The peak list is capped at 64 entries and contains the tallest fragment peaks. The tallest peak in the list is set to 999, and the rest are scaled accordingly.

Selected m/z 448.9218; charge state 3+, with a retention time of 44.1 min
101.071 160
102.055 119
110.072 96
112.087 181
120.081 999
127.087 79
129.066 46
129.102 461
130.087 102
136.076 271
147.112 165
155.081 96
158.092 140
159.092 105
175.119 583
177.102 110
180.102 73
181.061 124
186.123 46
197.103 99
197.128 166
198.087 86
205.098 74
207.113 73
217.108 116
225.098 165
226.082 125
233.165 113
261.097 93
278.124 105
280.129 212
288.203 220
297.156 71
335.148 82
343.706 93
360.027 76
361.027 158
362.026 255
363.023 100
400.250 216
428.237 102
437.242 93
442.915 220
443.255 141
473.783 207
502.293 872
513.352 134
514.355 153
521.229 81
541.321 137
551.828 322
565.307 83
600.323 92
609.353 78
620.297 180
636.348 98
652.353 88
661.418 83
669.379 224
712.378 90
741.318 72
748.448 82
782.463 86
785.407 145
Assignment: QNVGFIQLNRR, probability 99%
Theoretical neutral mass: 1343.7422 Da
Bond coverage: 6 of 10
Protein match: Enoyl-CoA hydratase, mitochondrial (DPMN_190724, A0A9D4B6D9)
Location: 17-27
Organism: Dreissena polymorpha
Measured neutral mass: 1343.744 Da
Order not fixed by the main ion series: Q1-N2, Q7-R10
Peak annotations: 101.071 = a1; 112.087 = immonium R-17; 120.081 = immonium F; 158.092 = y1-17; 175.119 = y1; 177.102 = GF-28 internal; 205.098 = GF internal; 225.098 = b2-18; 226.082 = b2-17; 343.706 = y5^2+; 400.250 = y6^2+; 428.237 = y3-17; 442.915 = precursor-18^3+; 473.783 = y7^2+; 502.293 = y8^2+; 541.321 = y4-17; 551.828 = y9^2+; 669.379 = y5-17; 782.463 = y6-17

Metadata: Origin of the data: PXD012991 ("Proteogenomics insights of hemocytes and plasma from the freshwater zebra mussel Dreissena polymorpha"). Sampled organism(s): Dreissena polymorpha. Proteogenomic study of zebra mussel hemolymph combining RNA-seq-derived protein databases with shotgun proteomics to discover immune proteins in hemocytes and plasma. Four hemolymph-derived protein samples were analysed. Proteins were digested with trypsin. MS used: Q Exactive.